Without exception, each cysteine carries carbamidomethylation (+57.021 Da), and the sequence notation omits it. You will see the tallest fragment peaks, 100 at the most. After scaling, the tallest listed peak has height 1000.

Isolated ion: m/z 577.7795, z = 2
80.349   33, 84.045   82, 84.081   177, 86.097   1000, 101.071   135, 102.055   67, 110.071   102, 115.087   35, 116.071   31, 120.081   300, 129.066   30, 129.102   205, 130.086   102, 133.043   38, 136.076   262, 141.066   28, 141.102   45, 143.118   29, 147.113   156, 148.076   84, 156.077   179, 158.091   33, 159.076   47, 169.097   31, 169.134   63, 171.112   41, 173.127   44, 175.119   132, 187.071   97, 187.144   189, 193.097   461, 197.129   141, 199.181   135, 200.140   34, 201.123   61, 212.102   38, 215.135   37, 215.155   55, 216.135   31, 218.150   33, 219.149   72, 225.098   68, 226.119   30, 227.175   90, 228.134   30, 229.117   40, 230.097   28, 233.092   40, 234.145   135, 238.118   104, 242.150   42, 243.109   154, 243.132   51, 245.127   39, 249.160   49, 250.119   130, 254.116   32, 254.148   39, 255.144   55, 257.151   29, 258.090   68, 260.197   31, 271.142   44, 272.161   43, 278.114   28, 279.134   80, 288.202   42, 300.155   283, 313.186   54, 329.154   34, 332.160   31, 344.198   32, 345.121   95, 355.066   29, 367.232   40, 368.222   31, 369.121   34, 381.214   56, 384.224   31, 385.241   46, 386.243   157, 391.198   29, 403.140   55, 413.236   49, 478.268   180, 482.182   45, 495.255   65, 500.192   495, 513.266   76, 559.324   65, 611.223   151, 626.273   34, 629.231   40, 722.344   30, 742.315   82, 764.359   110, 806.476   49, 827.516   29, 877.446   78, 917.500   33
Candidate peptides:
1) ADLLLEPCSH - very strong
Formula: C49H79N13O17S
Precursor error: +0.6 ppm
Intensity explained: 35%
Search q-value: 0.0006
Protein match: Myosin-14 (MYH14, Q7Z406)
Organism: Homo sapiens
Assigned peaks:
84.05	immonium E-H2O
86.10	immonium L/I
102.06	immonium E
110.07	immonium H
133.04	immonium C(cam)
156.08	y1
159.08	a2
187.07	b2
225.10	y2-H2O
243.11	y2
272.16	a3
300.16	b3
345.12	int PCS
403.14	y3
413.24	b4
482.18	y4-H2O
500.19	y4
611.22	y5-H2O
629.23	y5
742.32	y6

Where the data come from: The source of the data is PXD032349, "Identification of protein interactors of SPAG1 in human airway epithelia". Biological source: Homo sapiens. The enzyme used for digestion was trypsin. Run on Q Exactive HF, fragmented with HCD.